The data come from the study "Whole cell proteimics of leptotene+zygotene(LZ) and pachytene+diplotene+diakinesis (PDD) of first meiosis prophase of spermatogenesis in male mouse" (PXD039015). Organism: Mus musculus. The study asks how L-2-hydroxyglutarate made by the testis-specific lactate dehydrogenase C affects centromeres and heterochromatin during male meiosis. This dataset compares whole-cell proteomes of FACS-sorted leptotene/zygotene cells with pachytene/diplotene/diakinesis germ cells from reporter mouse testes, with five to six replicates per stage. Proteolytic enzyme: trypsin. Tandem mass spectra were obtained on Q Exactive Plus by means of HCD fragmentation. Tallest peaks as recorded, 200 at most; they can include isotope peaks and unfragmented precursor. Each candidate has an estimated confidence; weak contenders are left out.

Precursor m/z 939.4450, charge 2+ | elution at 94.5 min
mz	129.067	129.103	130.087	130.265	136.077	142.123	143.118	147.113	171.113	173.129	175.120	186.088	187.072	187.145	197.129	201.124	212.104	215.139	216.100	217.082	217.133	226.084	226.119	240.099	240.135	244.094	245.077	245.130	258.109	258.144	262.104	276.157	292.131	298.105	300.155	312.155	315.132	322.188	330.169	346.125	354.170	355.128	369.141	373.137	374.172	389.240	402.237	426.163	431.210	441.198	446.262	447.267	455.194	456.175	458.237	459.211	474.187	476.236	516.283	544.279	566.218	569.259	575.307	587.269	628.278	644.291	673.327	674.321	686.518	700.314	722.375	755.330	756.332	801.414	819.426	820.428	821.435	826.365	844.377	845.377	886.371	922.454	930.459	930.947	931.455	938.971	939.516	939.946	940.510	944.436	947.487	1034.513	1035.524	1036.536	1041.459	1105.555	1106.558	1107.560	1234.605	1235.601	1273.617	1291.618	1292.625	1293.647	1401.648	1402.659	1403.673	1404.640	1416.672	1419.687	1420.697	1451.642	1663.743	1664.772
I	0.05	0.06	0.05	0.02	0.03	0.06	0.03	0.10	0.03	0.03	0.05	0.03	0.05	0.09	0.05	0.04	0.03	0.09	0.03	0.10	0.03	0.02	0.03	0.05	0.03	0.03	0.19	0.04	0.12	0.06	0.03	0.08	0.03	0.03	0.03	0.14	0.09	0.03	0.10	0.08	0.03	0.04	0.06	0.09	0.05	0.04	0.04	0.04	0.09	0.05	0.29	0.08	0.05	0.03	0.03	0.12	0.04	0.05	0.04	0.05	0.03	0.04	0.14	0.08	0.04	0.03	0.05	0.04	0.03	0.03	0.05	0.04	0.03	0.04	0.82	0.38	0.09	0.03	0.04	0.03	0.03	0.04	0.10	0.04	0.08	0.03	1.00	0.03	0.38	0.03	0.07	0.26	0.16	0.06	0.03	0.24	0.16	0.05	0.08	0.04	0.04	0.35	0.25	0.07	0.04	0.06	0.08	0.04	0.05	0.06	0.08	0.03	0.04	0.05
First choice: LTDEQGEASQPFEGLEK
Probability correct: 99%
PTMs: none; Formula: C80H124N20O32; Mass error: +3.4 ppm; Matched intensity: 69%; Neutral mass: 1876.875 Da
Fragment assignments: y1-H2O (129.103); y1-NH3 (130.087); internal GL-CO (143.118); y1 (147.113); internal GL (171.113); internal QG (186.088); internal GE (187.072); a2 (187.145); b2-H2O (197.129); b2 (215.139); internal SQ (216.100); internal TD (217.082); internal PF-CO (217.133); internal QP (226.119); internal EQ-H2O (240.099); internal DE (245.077); internal PF (245.130); internal EQ (258.109); y2-H2O (258.144); y2 (276.157); internal EGL (300.155); b3-H2O (312.155); internal EQG (315.132); b3 (330.169); internal TDE (346.125); internal DEQ-H2O (355.128); internal DEQ (373.137); internal PFE (374.172); y3 (389.240); b4-H2O (441.198); y4 (446.262); y4 13C (447.267); b4 (459.211); internal TDEQ (474.187); y10-H2O(2+) (544.279); b5-H2O (569.259); y5 (575.307); b5 (587.269); b6 (644.291); y6 (722.375); b7-H2O (755.330); b7-H2O 13C (756.332); y7-H2O (801.414); y7 (819.426); y7 13C (820.428); y7 13C2 (821.435); b8-H2O (826.365); b8 (844.377); b8 13C (845.377); y8-NH3 (930.459); y8-NH3 13C (931.455); y8 (947.487); y9 (1034.513); y9 13C (1035.524); y9 13C2 (1036.536); b10-H2O (1041.459); y10 (1105.555); y10 13C (1106.558); y10 13C2 (1107.560); y11 (1234.605); y11 13C (1235.601); y12-H2O (1273.617); y12 (1291.618); y12 13C (1292.625); y13-NH3 (1402.659); y13-NH3 13C (1403.673); y13 (1419.687); y13 13C (1420.697); y15 (1663.743)